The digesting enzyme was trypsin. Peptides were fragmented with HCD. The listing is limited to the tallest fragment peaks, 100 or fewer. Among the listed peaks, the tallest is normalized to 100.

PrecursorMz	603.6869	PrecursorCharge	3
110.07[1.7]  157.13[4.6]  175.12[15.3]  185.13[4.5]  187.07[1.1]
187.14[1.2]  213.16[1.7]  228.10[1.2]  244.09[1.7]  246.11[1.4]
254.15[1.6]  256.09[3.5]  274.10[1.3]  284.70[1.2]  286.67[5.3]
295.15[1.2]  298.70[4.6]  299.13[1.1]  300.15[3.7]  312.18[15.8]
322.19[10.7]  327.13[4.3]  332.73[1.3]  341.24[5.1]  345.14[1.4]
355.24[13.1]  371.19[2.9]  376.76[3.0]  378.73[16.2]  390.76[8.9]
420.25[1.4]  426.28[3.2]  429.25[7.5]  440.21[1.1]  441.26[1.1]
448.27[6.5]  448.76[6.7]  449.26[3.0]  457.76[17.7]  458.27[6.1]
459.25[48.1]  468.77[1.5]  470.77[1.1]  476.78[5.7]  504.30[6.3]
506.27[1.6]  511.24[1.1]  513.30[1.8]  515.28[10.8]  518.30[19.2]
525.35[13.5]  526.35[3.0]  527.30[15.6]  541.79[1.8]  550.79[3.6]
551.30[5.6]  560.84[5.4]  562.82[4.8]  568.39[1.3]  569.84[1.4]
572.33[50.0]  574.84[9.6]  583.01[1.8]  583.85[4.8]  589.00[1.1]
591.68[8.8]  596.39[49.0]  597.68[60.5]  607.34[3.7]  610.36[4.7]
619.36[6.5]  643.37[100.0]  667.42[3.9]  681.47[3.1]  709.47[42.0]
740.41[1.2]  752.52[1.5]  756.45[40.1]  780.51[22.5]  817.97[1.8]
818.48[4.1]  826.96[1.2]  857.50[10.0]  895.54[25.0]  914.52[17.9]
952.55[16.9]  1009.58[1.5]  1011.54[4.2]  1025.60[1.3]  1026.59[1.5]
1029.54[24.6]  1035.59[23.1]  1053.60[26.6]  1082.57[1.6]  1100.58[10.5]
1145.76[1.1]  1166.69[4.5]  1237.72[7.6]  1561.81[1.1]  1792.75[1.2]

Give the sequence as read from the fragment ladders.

The precursor at m/z 603.6869, charge 3+, has a neutral mass of 1808.039 Da.

y series, reading in from the C-terminus, initial value water plus a proton (19.018):
y1 175.12: +156.10 = R
y2 312.18: +137.06 = H
y3 459.25: +147.07 = F
y4 572.33: +113.08 = L/I
y5 643.37: +71.04 = A
y6 756.45: +113.08 = L/I
y7 857.50: +101.05 = T
y8 914.52: +57.02 = G
y9 1029.54: +115.02 = D
y10 1100.58: +71.04 = A
Difference between MH+ and the last y ion: 708.47 = a stretch that the mass alone does not identify

For the b series, read from the N-terminus and start from a proton (1.007):
b ion 426.28: +425.27 = a stretch that the mass alone does not identify
b ion 525.35: +99.07 = V
b ion 596.39: +71.04 = A
b ion 709.47: +113.08 = L/I
b ion 780.51: +71.04 = A
b ion 895.54: +115.03 = D
b ion 952.55: +57.01 = G
b ion 1053.60: +101.05 = T
b ion 1166.69: +113.09 = L/I
b ion 1237.72: +71.03 = A

These singly charged ions give only part of the sequence: {425.27}VALADGTLALFHR. Mass does not tell L from I, so L stands for either.

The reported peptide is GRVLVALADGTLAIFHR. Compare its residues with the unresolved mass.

GRVL weighs 425.275, for the gap of 425.27.
The whole peptide comes to 1808.042 Da, against 1808.039 measured.

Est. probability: 0.99
Ion assignments: 175.12 (y1 +R), 312.18 (y2 +H), 459.25 (y3 +F), 572.33 (y4 +I), 286.67 (y4^2+), 643.37 (y5 +A), 322.19 (y5^2+), 756.45 (y6 +L), 378.73 (y6^2+), 857.50 (y7 +T), 429.25 (y7^2+), 914.52 (y8 +G), 457.76 (y8^2+), 1029.54 (y9 +D), 515.28 (y9^2+), 1100.58 (y10 +A), 550.79 (y10^2+), 607.34 (y11^2+ +L), 426.28 (b4), 525.35 (b5 +V), 596.39 (b6 +A), 298.70 (b6^2+), 709.47 (b7 +L), 355.24 (b7^2+), 780.51 (b8 +A), 390.76 (b8^2+), 895.54 (b9 +D), 448.27 (b9^2+), 952.55 (b10 +G), 476.78 (b10^2+), 1053.60 (b11 +T), 527.30 (b11^2+), 1166.69 (b12 +L), 583.85 (b12^2+), 1237.72 (b13 +A), 619.36 (b13^2+), 817.97 (b16^2+ +IFH), 295.15 (y2-17), 420.25 (y7-18^2+), 448.76 (y8-18^2+), 1011.54 (y9-18), 506.27 (y9-18^2+), 1082.57 (y10-18), 541.79 (y10-18^2+), 740.41 (y14-17^2+), 1035.59 (b11-18), 518.30 (b11-18^2+), 574.84 (b12-18^2+), 610.36 (b13-18^2+), 568.39 (a6), 681.47 (a7), 1025.60 (a11), 597.68 (p-18^3+), 157.13 (int(AL-28)), 185.13 (int(AL)), 187.07 (int(AD)), 213.16 (int(VL)), 244.09 (int(ADG)), 256.09 (int(DGT-18)), 274.10 (int(DGT)), 300.15 (int(LAD)), 345.14 (int(ADGT)), 371.19 (int(ALAD)), 110.07 (imm H)